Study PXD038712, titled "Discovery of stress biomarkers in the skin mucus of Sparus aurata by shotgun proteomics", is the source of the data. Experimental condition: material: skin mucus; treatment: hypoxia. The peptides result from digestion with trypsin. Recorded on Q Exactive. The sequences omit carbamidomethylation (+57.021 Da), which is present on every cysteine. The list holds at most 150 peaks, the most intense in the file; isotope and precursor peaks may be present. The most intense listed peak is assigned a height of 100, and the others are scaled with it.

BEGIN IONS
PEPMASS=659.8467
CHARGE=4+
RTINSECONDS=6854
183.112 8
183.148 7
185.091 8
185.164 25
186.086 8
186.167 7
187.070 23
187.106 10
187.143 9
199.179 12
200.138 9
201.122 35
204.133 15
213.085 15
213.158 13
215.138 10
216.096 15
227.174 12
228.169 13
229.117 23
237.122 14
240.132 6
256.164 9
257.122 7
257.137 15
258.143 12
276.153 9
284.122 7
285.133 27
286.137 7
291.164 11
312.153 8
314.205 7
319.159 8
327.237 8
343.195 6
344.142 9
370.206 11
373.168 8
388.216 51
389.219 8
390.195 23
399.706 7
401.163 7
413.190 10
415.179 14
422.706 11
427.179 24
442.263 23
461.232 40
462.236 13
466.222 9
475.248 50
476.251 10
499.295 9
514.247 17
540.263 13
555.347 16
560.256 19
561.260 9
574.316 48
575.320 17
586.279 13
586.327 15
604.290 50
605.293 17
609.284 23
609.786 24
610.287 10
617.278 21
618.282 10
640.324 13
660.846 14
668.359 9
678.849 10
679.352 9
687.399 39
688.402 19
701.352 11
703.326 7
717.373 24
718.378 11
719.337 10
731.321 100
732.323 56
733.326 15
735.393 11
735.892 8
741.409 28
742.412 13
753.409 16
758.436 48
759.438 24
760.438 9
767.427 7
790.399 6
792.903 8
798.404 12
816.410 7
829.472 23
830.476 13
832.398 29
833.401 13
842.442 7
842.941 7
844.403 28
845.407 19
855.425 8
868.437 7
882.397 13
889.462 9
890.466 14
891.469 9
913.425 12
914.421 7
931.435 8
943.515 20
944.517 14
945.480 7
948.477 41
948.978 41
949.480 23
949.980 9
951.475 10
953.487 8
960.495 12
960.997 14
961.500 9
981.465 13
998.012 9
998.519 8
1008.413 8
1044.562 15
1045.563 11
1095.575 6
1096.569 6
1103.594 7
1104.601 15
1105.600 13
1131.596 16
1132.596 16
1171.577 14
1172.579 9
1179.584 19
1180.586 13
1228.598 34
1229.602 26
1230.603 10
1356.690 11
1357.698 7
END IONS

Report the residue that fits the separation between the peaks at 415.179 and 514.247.
The difference is 99.068, which corresponds to valine (V), residue mass 99.068.

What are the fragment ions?
- y2, 204.133
- y3, 291.164
- y4, 388.216
- y5, 475.248
- y6, 604.290
- y7, 717.373
- y8, 832.398
- y9, 945.480
- y11, 1171.577
- y12, 1228.598
- y13, 1356.690
- y13 2+, 678.849
- y14 2+, 735.393
- y15 2+, 792.903
- y16 2+, 842.442
- y18 2+, 948.477
- y19 2+, 998.012
- b2, 187.070
- b4, 415.179
- b5, 514.247
- b7, 741.409
- b9, 953.487
- b18 2+, 960.495
- y2-NH3, 187.106
- y4-H2O, 370.206
- y6-H2O, 586.279
- int. GPE, 284.122
- int. VPD, 312.153
- int. VKV, 327.237
- int. DVK, 343.195
- int. DID, 344.142
- int. ESPS, 401.163
- int. PDVD, 427.179
- int. DVKV, 442.263
- int. PDVDI, 540.263
- int. PDVDIK, 668.359
- y4 13C, 389.219
- y5 13C, 476.251
- y6 13C, 605.293
- y13 2+ 13C, 679.352
- y7 13C, 718.378
- y14 2+ 13C, 735.892
- b7 13C, 742.412
- y8 13C, 833.401
- y16 2+ 13C, 842.941
- y18 2+ 13C, 948.978
- y18 2+ 13C2, 949.480
- y18 2+ 13C3, 949.980
- b18 2+ 13C, 960.997
- b18 2+ 13C2, 961.500
- y19 2+ 13C, 998.519
- y11 13C, 1172.579
- y12 13C, 1229.602
- y12 13C2, 1230.603
- y13 13C, 1357.698

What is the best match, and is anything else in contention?
ADIDVKVPDVDIKGPEIDIESPSGK
Confidence: very strong, 99%

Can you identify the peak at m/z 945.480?
Assignment for m/z 945.480: y9, i.e. the last 9 residues (IDIESPSGK), charge 1+.